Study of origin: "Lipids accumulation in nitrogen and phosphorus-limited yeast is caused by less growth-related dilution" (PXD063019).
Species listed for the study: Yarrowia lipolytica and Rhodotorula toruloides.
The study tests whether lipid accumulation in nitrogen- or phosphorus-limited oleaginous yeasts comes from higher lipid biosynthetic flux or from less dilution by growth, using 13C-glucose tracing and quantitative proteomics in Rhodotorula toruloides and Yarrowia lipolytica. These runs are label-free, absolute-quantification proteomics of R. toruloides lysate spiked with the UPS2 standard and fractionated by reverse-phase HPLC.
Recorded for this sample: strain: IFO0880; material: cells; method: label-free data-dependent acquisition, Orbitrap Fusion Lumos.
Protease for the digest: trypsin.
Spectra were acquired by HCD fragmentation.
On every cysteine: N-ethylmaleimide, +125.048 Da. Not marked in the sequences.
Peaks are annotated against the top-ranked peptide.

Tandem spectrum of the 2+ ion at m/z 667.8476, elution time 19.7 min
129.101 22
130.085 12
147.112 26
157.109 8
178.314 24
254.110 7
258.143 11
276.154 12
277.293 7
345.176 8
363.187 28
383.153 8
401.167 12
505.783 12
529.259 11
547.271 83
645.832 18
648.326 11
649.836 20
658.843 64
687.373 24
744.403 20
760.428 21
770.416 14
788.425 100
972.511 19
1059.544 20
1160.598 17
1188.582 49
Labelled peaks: [(129.101, "y1-H2O"), (130.085, "y1-NH3"), (147.112, "y1"), (258.143, "y2-H2O"), (276.154, "y2"), (345.176, "y3-H2O"), (363.187, "y3"), (401.167, "int(PSSE)"), (529.259, "y5-H2O"), (547.271, "y5"), (648.326, "y6"), (658.843, "p-H2O++"), (687.373, "b7"), (760.428, "a8"), (770.416, "b8-H2O"), (788.425, "b8"), (972.511, "b10"), (1059.544, "b11"), (1188.582, "b12")]
Candidate: RSATASLTPSSEK
P(correct): 90%
Modified residues: none
Molecular formula: C54H95N17O22
Theoretical neutral mass: 1333.6838 Da
Mass error: -2.3 ppm
Backbone bonds with an ion: 5 of 12
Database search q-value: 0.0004
Neutral mass: 1333.681 Da
Order taken from the database: R1-L7, P9-S10